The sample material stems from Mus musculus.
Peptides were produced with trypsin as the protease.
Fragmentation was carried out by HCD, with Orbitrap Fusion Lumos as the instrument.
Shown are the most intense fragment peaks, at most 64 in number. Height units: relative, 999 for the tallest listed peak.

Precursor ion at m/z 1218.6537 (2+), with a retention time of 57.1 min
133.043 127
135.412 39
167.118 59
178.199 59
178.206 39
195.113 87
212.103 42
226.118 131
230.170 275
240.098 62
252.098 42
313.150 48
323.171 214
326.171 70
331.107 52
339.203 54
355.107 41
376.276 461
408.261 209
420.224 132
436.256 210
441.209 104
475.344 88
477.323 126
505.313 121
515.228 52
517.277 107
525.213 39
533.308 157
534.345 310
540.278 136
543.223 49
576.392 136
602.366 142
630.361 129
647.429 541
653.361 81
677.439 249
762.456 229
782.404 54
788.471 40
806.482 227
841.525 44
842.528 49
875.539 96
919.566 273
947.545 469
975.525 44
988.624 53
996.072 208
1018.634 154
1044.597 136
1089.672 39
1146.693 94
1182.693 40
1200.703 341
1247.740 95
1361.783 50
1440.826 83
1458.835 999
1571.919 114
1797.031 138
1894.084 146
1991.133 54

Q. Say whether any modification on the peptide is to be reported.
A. Yes, record carbamidomethylation on C3 and a TMT 6/10/11-plex tag on K20.

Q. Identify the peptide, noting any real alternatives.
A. TSC(cam)PPPPQIPNTQVIETTVK(tmt)
Posterior probability: 99%

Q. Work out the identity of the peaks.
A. 1458.835 = y11; 947.545 = y15++; 376.276 = y1; 230.170 = intact tag; 919.566 = y6; 677.439 = y4; 806.482 = y5; 323.171 = int PPQ; 436.256 = int PPQI; 996.072 = y16++; 533.308 = int PPPQI; 1018.634 = y7; 1894.084 = y15; 1797.031 = y14; 576.392 = y3; 540.278 = int PNTQV; 1044.597 = y17++; 420.224 = int PPPQ; 226.118 = int PQ; 630.361 = int PPPPQI; 133.043 = immonium C(cam); 1571.919 = y12; 517.277 = int PPPPQ; 441.209 = int PNTQ; 1247.740 = y9; 1146.693 = y8; 475.344 = y2; 195.113 = int PP; 1440.826 = y11-H2O; 653.361 = int PNTQVI; 167.118 = int PP-CO; 339.203 = int PQI; 1991.133 = y16; 331.107 = b3-H2O; 515.228 = a5; 1361.783 = y10; 543.223 = b5; 313.150 = int PNT; 212.103 = int PN; 788.471 = y5-H2O; 525.213 = b5-H2O

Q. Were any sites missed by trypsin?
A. None.